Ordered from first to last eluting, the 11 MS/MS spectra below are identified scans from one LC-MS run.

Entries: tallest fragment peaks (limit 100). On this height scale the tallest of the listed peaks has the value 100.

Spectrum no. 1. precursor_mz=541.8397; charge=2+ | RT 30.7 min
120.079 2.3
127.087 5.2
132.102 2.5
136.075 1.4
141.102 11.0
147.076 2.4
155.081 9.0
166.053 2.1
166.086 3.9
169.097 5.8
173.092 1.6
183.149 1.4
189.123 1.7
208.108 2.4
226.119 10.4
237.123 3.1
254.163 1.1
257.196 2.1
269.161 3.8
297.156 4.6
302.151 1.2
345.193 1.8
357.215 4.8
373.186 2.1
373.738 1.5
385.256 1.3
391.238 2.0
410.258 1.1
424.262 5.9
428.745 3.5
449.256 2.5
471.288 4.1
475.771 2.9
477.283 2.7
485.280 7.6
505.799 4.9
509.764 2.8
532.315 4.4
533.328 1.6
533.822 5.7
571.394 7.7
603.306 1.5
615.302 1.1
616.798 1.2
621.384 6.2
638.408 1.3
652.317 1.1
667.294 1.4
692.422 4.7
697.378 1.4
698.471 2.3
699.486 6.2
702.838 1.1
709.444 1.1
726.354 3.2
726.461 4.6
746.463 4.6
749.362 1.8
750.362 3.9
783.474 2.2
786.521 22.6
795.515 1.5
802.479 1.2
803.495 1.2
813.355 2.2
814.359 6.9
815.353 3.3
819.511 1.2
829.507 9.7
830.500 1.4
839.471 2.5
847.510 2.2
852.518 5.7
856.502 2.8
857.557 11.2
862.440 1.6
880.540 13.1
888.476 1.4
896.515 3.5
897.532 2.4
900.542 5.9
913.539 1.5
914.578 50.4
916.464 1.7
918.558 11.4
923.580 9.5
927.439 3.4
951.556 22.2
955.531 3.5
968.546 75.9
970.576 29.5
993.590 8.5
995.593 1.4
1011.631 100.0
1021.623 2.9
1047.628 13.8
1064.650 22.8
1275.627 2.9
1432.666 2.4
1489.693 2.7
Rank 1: APGASKLRAVL, confident, 99%
Mods: none; Intensity explained: 36%; Bond coverage: 8 of 10; Order not fixed by the main ion series: L7-R8, A9-V10
Identified fragments: y10 at 1011.631 | y9 at 914.578 | y7 at 786.521 | y8 at 857.557 | a2 at 141.102 | b3 at 226.119 | y5 at 571.394 | y6 at 699.486 | b2 at 169.097 | b4 at 297.156 | a4 at 269.161 | y1 at 132.102 | b3-H2O at 208.108 | b8++ at 391.238 | parent-NH3++ at 533.328

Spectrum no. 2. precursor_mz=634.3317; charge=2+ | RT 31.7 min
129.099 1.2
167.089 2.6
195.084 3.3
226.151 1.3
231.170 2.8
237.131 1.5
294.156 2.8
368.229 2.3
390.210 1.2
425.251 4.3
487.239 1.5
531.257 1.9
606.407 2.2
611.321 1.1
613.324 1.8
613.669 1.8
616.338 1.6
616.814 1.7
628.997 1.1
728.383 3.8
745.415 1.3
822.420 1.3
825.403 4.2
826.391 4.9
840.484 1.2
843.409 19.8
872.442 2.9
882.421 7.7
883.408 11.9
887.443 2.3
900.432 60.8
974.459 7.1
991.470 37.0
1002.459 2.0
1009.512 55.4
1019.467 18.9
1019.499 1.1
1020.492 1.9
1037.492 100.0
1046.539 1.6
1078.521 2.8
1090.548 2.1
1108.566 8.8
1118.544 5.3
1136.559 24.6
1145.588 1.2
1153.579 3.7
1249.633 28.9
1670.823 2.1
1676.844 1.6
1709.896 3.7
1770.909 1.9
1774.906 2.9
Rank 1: QPRGAFADGHVL, confident, 99%
Mods: none; Intensity explained: 56%; Bond coverage: 6 of 11; Order not fixed by the main ion series: Q1-F6
Identified fragments: b10 at 1037.492 | b9 at 900.432 | b11 at 1136.559 | b8 at 843.409 | b9-NH3 at 883.408 | a11 at 1108.566 | b9-H2O at 882.421 | b11-H2O at 1118.544 | b8-NH3 at 826.391 | y4 at 425.251 | b8-H2O at 825.403 | b7 at 728.383 | a9 at 872.442 | y2 at 231.170 | int. GHV at 294.156 | y3 at 368.229 | y6 at 611.321

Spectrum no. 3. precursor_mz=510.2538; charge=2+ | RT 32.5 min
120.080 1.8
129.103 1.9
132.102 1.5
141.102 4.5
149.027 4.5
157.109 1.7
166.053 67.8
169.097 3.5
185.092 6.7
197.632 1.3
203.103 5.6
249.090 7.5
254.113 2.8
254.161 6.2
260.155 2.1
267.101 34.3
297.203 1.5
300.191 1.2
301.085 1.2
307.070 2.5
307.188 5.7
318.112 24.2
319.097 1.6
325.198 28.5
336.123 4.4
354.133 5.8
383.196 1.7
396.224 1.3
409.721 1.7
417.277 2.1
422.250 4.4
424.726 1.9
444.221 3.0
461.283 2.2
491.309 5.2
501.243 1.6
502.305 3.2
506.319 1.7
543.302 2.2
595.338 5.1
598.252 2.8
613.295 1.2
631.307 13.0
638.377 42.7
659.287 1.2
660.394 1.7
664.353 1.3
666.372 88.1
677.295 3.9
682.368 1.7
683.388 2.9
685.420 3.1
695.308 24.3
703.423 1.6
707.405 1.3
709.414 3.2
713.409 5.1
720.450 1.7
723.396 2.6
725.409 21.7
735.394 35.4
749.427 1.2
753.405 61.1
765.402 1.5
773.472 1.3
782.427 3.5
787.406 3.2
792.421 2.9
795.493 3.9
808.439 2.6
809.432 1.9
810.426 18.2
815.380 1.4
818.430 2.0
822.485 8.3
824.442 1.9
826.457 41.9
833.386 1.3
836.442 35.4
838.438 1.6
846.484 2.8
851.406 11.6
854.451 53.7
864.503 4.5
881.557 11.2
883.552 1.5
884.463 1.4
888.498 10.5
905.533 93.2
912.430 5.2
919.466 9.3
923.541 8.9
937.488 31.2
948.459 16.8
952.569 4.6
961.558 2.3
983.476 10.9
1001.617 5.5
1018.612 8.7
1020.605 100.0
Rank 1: APRPPFSTM[Oxidation], confident, 99%
Mods: oxidation on M9; Intensity explained: 58%; Bond coverage: 8 of 8; Order not fixed by the main ion series: none
Identified fragments: b6 at 666.372 | y1 at 166.053 | b7 at 753.405 | b8 at 854.451 | a6 at 638.377 | a8 at 826.457 | b7-H2O at 735.394 | b8-H2O at 836.442 | y2 at 267.101 | b3 at 325.198 | y6 at 695.308 | a7 at 725.409 | y8 at 948.459 | y6-CH4SO at 631.307 | y7 at 851.406 | y2-H2O at 249.090 | int. PR at 254.161 | y3 at 354.133 | b3-H2O at 307.188 | y2-CH4SO at 203.103 | int. PRPPF at 595.338 | a2 at 141.102 | b4 at 422.250 | y3-H2O at 336.123 | y6-H2O at 677.295 | b2 at 169.097 | y7-CH4SO at 787.406 | y5 at 598.252 | b5++ at 260.155 | imm F at 120.080 | int. PRPPFS at 682.368 | parent-H2O++ at 501.243 | a3 at 297.203 | y8-CH4SO at 884.463

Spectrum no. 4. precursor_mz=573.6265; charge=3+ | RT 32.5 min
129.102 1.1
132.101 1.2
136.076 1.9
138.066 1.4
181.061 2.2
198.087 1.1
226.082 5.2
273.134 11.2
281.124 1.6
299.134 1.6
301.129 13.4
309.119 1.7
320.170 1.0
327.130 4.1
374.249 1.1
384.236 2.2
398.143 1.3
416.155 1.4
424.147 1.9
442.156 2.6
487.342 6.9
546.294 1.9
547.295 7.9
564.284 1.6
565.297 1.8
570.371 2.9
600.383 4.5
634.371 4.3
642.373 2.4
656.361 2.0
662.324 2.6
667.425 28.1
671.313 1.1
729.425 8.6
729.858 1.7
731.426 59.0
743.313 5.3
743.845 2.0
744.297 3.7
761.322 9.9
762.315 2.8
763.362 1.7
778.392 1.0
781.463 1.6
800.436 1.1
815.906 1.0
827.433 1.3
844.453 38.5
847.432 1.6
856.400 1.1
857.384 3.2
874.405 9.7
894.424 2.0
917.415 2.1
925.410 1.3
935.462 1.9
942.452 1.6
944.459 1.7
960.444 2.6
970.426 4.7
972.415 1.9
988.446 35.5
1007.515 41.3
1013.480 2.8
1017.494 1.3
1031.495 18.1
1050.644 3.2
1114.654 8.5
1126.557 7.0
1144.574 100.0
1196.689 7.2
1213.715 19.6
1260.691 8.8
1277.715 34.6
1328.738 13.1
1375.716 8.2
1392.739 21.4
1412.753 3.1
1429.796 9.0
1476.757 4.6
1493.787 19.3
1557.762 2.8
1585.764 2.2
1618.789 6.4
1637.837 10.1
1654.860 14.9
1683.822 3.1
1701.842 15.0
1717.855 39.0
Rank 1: [Gln->pyro-Glu]-QNTDYRLNPM[Oxidation]LRKA, confident, 99%
Mods: cyclisation to pyroglutamate on the N-terminus and oxidation on M10; Intensity explained: 46%; Bond coverage: 9 of 13; Order not fixed by the main ion series: Q1-N2, M10-L11, R12-A14
Identified fragments: y6 at 731.426 | b8 at 988.446 | y10 at 1277.715 | y6-CH4SO at 667.425 | y11 at 1392.739 | y10-CH4SO at 1213.715 | y12 at 1493.787 | y11-CH4SO at 1328.738 | b6 at 761.322 | b7 at 874.405 | y12-CH4SO at 1429.796 | y10-NH3 at 1260.691 | y9 at 1114.654 | y11-NH3 at 1375.716 | int. YRLN at 547.295 | b6-H2O at 743.313 | b2 at 226.082 | b8-H2O at 970.426 | y12-NH3 at 1476.757 | y5 at 634.371 | b3 at 327.130 | b6-NH3 at 744.297 | b7-NH3 at 857.384 | y5-CH4SO at 570.371 | b4 at 442.156 | int. PM[Oxidation]LRK at 642.373 | int. RLN at 384.236 | imm Y at 136.076 | b4-H2O at 424.147 | b3-H2O at 309.119 | a3 at 299.134 | y7-CH4SO at 781.463 | y3 at 374.249 | b7-H2O at 856.400 | a2 at 198.087
Apparently also in the isolation window: HYDELQARL (2+, m/z 572.79): y1 at 132.101 | b2 at 301.129 | b3 at 416.155 | y5 at 600.383 | y6 at 729.425 | y7 at 844.453 | y8 at 1007.515 | b8 at 1013.480

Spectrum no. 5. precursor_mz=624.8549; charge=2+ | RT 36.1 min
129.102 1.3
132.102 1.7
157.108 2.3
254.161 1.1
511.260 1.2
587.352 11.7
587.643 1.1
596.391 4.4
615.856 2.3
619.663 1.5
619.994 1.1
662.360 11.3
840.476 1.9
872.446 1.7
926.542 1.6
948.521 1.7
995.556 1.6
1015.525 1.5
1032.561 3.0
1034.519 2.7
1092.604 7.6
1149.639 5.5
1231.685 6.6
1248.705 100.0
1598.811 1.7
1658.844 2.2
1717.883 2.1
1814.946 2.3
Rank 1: RPPPVDVRDVV, probable, 90%
Mods: none; Intensity explained: 76%; Bond coverage: 4 of 10; Order not fixed by the main ion series: P3-D6, V7-D9
Identified fragments: parent at 1248.705 | y5 at 587.352 | b6 at 662.360 | y10 at 1092.604 | b9 at 1032.561 | parent-H2O++ at 615.856 | y9 at 995.556 | b9-NH3 at 1015.525 | b2 at 254.161

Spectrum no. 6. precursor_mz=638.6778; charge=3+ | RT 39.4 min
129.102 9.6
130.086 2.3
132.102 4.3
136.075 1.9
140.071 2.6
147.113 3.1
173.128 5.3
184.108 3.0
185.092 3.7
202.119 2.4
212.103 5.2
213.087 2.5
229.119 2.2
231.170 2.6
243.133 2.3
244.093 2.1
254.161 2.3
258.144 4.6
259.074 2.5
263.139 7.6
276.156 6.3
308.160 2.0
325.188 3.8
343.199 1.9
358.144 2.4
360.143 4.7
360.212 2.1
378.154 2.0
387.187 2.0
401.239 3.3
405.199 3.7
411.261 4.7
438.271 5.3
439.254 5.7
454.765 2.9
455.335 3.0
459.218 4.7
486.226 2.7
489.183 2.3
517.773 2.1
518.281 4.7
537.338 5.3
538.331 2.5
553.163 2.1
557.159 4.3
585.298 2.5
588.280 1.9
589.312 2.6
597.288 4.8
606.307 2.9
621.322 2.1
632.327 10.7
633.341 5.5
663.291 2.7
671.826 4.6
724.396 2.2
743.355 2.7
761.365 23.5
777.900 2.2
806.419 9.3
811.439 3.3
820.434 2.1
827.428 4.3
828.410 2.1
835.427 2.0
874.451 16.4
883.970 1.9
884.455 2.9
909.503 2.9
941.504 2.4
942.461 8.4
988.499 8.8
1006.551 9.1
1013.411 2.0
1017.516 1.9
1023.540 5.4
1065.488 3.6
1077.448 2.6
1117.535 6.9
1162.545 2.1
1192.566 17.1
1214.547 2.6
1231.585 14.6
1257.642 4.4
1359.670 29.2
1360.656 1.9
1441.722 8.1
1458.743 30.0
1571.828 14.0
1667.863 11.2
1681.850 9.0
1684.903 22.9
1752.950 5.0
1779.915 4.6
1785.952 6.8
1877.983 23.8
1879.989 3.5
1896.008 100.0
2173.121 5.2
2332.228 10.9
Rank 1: QTLIVKNENLENLEEK, confident, 99%
Mods: none; Intensity explained: 48%; Bond coverage: 15 of 15; Order not fixed by the main ion series: none
Identified fragments: y12 at 1458.743 | y11 at 1359.670 | y6 at 761.365 | y14 at 1684.903 | y7 at 874.451 | y10 at 1231.585 | y13 at 1571.828 | y14-NH3 at 1667.863 | y5 at 632.327 | y1-H2O at 129.102 | y8 at 988.499 | y12-NH3 at 1441.722 | y9 at 1117.535 | y15 at 1785.952 | y2 at 276.156 | b4-NH3 at 439.254 | b11-NH3++ at 633.341 | b9-NH3 at 1023.540 | b4-H2O at 438.271 | b5-H2O at 537.338 | b2-H2O at 212.103 | y4 at 518.281 | y2-H2O at 258.144 | y11-NH3++ at 671.826 | b3-H2O at 325.188 | y3 at 405.199 | b14-NH3++ at 811.439 | y1 at 147.113 | b15++ at 884.455 | b8-H2O++ at 454.765 | b8-NH3 at 909.503 | y6-H2O at 743.355 | y10-NH3 at 1214.547 | b5-NH3 at 538.331 | b2-NH3 at 213.087 | a2 at 202.119 | int. LE at 243.133 | y1-NH3 at 130.086 | y13-NH3++ at 777.900 | int. NE at 244.093 | y3-H2O at 387.187 | b3 at 343.199

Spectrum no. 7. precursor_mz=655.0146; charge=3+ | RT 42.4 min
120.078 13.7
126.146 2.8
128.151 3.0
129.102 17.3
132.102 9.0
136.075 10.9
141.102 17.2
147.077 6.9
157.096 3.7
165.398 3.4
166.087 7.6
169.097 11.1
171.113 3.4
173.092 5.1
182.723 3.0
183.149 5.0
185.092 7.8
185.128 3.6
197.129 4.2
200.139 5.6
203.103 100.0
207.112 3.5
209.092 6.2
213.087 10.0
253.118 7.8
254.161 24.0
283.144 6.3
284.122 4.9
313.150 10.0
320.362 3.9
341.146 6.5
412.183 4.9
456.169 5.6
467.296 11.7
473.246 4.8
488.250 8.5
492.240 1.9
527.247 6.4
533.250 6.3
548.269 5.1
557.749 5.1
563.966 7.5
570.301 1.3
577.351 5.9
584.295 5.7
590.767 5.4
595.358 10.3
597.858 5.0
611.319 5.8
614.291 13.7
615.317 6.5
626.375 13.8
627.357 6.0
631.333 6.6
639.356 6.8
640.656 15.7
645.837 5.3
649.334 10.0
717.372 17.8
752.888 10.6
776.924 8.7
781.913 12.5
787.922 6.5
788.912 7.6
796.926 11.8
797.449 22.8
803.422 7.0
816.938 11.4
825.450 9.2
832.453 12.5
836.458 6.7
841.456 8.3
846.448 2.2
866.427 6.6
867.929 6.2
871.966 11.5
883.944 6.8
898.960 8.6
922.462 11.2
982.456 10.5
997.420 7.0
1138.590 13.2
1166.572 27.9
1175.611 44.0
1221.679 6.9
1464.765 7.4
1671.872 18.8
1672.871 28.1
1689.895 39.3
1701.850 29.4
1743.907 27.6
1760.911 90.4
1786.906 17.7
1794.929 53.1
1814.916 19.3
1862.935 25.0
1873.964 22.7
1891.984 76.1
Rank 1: APDQDEIQRLPGLAKQPS, confident, 99%
Mods: none; Intensity explained: 47%; Bond coverage: 11 of 17; Order not fixed by the main ion series: D5-I7, Q8-R9, P11-L13, P17-S18
Identified fragments: y2 at 203.103 | b16 at 1760.911 | y17 at 1891.984 | y16 at 1794.929 | b10 at 1166.572 | b16-NH3 at 1743.907 | y8 at 797.449 | y17-H2O at 1873.964 | b13++ at 717.372 | a2 at 141.102 | int. PGLAK at 467.296 | b16-H2O++ at 871.966 | b15++ at 816.938 | b2 at 169.097 | b14++ at 752.888 | int. PGLAKQ at 595.358 | parent-NH3+++ at 649.334 | y3-H2O at 313.150 | int. PD at 213.087 | y2-H2O at 185.092 | y17+++ at 631.333 | int. PDQ at 341.146 | b9++ at 527.247 | int. AK at 200.139 | int. PDQD at 456.169 | y11++ at 597.858 | b4 at 412.183 | b3 at 284.122 | int. LA at 185.128 | int. GL at 171.113

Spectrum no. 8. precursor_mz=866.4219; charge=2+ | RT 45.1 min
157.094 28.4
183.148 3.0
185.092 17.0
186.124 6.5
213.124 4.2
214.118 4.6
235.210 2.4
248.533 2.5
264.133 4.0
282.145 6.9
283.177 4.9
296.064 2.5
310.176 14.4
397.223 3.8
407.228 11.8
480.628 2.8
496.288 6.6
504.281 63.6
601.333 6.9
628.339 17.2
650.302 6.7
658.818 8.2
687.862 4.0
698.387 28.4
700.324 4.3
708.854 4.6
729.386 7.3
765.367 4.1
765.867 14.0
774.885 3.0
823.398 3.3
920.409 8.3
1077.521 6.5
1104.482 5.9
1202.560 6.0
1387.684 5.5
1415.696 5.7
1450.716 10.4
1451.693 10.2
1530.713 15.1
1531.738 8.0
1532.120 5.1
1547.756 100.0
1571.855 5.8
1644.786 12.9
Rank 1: SPPPEFSFNTPGKNVN, probable, 90%
Mods: none; Intensity explained: 54%; Bond coverage: 6 of 15; Order not fixed by the main ion series: P4-F6, S7-N9, P11-N16
Identified fragments: y14 at 1547.756 | a2 at 157.094 | y6 at 628.339 | b2 at 185.092 | y14-NH3 at 1530.713 | y14-NH3++ at 765.867 | y15 at 1644.786 | y13 at 1450.716 | y7 at 729.386 | b3 at 282.145 | int. PGKNV at 496.288 | int. GK at 186.124 | y10 at 1077.521 | b10 at 1104.482 | int. PGK at 283.177 | y2-H2O at 214.118 | y14-H2O++ at 765.367 | b3-H2O at 264.133

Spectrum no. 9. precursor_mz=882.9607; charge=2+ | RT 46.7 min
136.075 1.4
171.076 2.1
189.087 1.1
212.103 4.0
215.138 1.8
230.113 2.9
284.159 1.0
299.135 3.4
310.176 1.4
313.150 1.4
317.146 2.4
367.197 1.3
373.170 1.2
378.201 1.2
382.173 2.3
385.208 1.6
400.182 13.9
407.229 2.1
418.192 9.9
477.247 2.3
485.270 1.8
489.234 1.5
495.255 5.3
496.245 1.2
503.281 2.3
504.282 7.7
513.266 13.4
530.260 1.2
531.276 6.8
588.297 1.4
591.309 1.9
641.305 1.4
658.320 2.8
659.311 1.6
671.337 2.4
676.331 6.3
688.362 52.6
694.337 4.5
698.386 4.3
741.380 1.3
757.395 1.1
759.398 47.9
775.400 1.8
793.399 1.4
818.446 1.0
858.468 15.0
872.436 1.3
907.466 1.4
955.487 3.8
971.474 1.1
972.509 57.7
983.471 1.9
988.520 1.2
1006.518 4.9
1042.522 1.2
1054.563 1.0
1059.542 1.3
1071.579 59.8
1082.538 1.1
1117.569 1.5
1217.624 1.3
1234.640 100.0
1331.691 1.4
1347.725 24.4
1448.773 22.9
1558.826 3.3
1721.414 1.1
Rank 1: STQTLYVNVAPRDTTV, confident, 99%
Mods: none; Intensity explained: 88%; Bond coverage: 10 of 15; Order not fixed by the main ion series: S1-T2, R12-V16
Identified fragments: y11 at 1234.640 | y10 at 1071.579 | y9 at 972.509 | y6 at 688.362 | y7 at 759.398 | y12 at 1347.725 | y13 at 1448.773 | y8 at 858.468 | b4-H2O at 400.182 | b5-H2O at 513.266 | b4 at 418.192 | b5 at 531.276 | b6-H2O at 676.331 | b9 at 1006.518 | b6 at 694.337 | int. TQ-H2O at 212.103 | y9-NH3 at 955.487 | b3-H2O at 299.135 | y14-H2O at 1558.826 | int. TQ at 230.113 | b3 at 317.146 | y6-NH3 at 671.337 | a5 at 503.281 | b2-H2O at 171.076 | y5 at 591.309 | b7-H2O at 775.400 | int. TL at 215.138 | imm Y at 136.075 | y11-NH3 at 1217.624 | b10-H2O at 1059.542 | int. TLY at 378.201 | b2 at 189.087

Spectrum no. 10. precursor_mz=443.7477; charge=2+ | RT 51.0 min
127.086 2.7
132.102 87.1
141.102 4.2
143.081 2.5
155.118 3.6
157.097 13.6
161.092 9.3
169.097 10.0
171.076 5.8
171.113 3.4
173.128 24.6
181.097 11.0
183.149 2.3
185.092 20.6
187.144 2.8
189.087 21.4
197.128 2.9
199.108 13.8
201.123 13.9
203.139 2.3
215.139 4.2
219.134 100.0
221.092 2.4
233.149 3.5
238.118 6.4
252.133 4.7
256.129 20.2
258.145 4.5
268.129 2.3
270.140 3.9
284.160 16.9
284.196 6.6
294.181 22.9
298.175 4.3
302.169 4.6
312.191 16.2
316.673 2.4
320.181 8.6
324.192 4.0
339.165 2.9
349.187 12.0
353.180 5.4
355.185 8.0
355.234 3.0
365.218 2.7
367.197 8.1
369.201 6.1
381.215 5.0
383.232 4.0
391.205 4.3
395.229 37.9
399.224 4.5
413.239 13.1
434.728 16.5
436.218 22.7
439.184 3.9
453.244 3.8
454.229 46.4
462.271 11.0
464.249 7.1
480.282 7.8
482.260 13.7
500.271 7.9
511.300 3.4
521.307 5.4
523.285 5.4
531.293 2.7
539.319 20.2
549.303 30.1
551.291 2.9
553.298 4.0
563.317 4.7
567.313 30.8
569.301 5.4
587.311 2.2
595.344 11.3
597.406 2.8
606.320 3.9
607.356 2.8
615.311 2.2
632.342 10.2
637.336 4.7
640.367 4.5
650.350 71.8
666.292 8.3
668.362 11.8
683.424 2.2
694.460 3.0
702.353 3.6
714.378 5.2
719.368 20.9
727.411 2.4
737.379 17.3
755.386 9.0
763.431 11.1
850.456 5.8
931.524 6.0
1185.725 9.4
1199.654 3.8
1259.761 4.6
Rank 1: SPAPTITSL, confident, 99%
Mods: none; Intensity explained: 64%; Bond coverage: 7 of 8; Order not fixed by the main ion series: S1-P2
Identified fragments: y2 at 219.134 | y1 at 132.102 | b7-H2O at 650.350 | b5 at 454.229 | b6 at 567.313 | b6-H2O at 549.303 | int. PTI-H2O at 294.181 | b5-H2O at 436.218 | int. TS at 189.087 | b2 at 185.092 | a6 at 539.319 | b3 at 256.129 | b8-H2O at 737.379 | int. PTI at 312.191 | y2-H2O at 201.123 | int. PT at 199.108 | a2 at 157.097 | int. PTIT at 413.239 | b7 at 668.362 | int. PT-H2O at 181.097 | int. PA at 169.097 | int. TS-CO at 161.092 | b8 at 755.386 | y3 at 320.181 | int. PAPT at 367.197 | int. PTITS at 500.271 | int. PAPTI at 480.282 | b3-H2O at 238.118 | int. TS-H2O at 171.076 | b4 at 353.180 | y3-H2O at 302.169 | a7 at 640.367 | int. PA-CO at 141.102 | int. TI at 215.139 | int. PT-CO at 171.113 | int. TI-H2O at 197.128 | int. TI-CO at 187.144

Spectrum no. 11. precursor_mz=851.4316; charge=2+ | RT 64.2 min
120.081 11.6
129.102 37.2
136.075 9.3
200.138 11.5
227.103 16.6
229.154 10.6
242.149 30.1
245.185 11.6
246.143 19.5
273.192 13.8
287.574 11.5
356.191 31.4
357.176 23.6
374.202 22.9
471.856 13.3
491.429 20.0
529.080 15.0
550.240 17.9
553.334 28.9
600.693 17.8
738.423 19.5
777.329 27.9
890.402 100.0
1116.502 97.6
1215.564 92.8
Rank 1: IPYPGM[Oxidation]TNPEVIQNL, probable, 90%
Mods: oxidation on M6; Intensity explained: 62%; Bond coverage: 5 of 14; Order not fixed by the main ion series: I1-Y3, P4-N8, P9-E10, I12-Q13, N14-L15
Identified fragments: b8 at 890.402 | b10 at 1116.502 | b11 at 1215.564 | b3-H2O at 356.191 | int. IQ at 242.149 | y3-NH3 at 357.176 | b3 at 374.202 | y2 at 246.143 | int. PE at 227.103 | imm Y at 136.075

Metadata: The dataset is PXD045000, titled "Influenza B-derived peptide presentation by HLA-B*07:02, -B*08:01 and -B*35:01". The material is from Homo sapiens. Recorded for this sample: strain: C1R.B*07:02; material: B-lymphoblastoid cells; genotype: transfected with HLA-B*07:02; treatment: uninfected; extract: HLA class I peptides immunopurified with W6/32 antibody; fraction: pool 6. Protease digestion: not performed. Instrument used: Q Exactive.